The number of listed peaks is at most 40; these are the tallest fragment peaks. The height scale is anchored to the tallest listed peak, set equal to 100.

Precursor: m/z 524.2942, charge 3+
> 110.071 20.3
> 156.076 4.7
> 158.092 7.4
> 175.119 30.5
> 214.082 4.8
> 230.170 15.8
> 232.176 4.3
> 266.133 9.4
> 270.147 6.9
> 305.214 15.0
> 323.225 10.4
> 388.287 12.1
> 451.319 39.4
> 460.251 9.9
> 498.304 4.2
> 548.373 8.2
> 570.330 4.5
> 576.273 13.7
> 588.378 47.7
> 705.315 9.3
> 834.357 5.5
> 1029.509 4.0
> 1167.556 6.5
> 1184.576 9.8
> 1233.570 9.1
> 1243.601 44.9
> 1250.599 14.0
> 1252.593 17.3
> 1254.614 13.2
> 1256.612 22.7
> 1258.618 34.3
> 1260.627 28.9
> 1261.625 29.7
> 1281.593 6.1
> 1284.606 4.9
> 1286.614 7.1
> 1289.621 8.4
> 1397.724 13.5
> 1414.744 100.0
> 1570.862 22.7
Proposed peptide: [+304.2071]-K[+304.2071]EESGQER, 90%
PTMs: a TMTpro tag on the N-terminus and a TMTpro tag on K1 | Precursor error: -0.0 ppm | Matched intensity: 17% | Backbone bonds with an ion: 5 of 7 | Protein match: Pre-B-cell leukemia transcription factor-interacting protein 1 (Pbxip1, Q3TVI8) | Order not fixed by the main ion series: S4-G5, Q6-E7
Annotation: 158.09 is y(1)-NH3, 175.12 is y(1), 305.21 is cleaved tag, 498.30 is b(3)++, 570.33 is b(5)++, 576.27 is y(5), 705.32 is y(6), 834.36 is y(7), 1570.86 is prec

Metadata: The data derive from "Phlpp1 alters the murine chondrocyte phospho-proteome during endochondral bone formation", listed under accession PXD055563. Origin (species): Mus musculus. The sample: material: chondrocytes; extract: total protein (unenriched); fraction: 11. Enzymatic digestion was performed using trypsin. Instrument | Orbitrap Fusion Lumos.